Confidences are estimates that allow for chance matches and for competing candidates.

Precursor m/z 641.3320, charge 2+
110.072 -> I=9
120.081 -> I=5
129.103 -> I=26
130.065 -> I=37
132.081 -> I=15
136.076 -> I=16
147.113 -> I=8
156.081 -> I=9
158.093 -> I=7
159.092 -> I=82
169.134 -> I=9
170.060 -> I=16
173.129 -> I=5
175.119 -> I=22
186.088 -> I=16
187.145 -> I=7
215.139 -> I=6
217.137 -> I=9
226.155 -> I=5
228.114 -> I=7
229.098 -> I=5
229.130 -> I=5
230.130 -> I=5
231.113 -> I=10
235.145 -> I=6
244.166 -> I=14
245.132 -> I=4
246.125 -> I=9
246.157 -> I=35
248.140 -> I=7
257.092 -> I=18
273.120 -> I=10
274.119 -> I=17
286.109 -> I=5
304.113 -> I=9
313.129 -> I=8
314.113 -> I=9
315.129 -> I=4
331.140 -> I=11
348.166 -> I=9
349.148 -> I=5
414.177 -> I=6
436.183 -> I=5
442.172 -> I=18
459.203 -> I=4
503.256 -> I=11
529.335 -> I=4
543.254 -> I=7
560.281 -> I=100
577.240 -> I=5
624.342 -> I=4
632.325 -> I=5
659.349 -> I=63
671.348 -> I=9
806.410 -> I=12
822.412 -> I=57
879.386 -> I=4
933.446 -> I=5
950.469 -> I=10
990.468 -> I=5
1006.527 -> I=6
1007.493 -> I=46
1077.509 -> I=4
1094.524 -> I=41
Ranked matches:
- QFSISESMKPK (confidence 90%)
Modifications: none | Precursor error: +4.7 ppm | Bonds covered: 4 of 10 | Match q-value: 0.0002 | Protein match: Succinate dehydrogenase assembly factor 3, mitochondrial (SDHAF3, Q9NRP4) | Protein positions: 114-124 | Taxon: Homo sapiens | Observed mass: 1280.649 Da
Identified fragments:
  120.08 imm F
  129.10 y1-H2O
  147.11 y1
  226.16 y2-H2O
  244.17 y2
  248.14 a2
  632.33 parent-H2O++
  806.41 y7
  1006.53 y9

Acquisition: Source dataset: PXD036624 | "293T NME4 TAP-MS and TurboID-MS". The sample derives from Homo sapiens. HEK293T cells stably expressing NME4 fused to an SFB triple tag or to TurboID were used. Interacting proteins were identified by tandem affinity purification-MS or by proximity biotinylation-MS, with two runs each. The sample: strain: HEK293T; material: cells; treatment: bait: NME4. Cleavage enzyme: trypsin. The instrument was Q Exactive HF, and the fragmentation method was HCD.